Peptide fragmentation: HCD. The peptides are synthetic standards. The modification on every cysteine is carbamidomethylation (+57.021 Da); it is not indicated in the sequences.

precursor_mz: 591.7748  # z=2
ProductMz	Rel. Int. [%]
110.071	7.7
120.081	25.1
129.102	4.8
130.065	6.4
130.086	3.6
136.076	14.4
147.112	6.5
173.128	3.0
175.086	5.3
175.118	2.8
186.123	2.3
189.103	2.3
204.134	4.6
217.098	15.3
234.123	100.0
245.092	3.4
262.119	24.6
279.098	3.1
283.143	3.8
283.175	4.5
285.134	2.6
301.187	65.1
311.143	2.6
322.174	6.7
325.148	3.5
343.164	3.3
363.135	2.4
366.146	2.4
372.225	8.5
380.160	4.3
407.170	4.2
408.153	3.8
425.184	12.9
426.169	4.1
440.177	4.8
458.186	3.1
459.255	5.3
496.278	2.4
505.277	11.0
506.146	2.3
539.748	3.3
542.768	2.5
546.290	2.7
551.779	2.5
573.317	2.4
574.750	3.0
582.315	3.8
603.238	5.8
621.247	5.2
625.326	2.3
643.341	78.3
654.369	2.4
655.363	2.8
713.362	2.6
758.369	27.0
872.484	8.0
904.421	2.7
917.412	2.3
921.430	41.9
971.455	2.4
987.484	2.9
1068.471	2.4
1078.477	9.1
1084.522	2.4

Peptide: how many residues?
Peptide length = 11 residues.

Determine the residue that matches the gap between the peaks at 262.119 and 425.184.
The two peaks differ by 163.065; this matches tyrosine (Y), residue mass 163.063.

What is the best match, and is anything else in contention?
NFYDPSSAPGK
Assignment confidence: 99%
Alternative assignments: none found

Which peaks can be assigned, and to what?
Imm-F at 120.081; y1-H2O at 129.102; y1-NH3 at 130.086; Imm-Y at 136.076; y1 at 147.112; y2-H2O at 186.123; y2 at 204.134; a2 at 234.123; b2-NH3 at 245.092; b2 at 262.119; internal YD at 279.098; y3-H2O at 283.175; y3 at 301.187; y7²⁺ at 322.174; internal PSSA at 343.164; y4 at 372.225; b3-H2O at 407.170; b3-NH3 at 408.153; b3 at 425.184; internal FYD at 426.169; y5 at 459.255; y6 at 546.290; y7-H2O at 625.326; y7 at 643.341; y8 at 758.369; y9 at 921.430

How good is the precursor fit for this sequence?
Using the theoretical m/z of 591.7749, one obtains an error of -0.2 ppm.

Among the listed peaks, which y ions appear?
y1, y2, y3, y4, y5, y6, y7, y8 and y9.

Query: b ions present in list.
b2 and b3.

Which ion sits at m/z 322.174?
m/z 322.174 is assigned as y7²⁺, that is, the last 7 residues (PSSAPGK), charge 2+.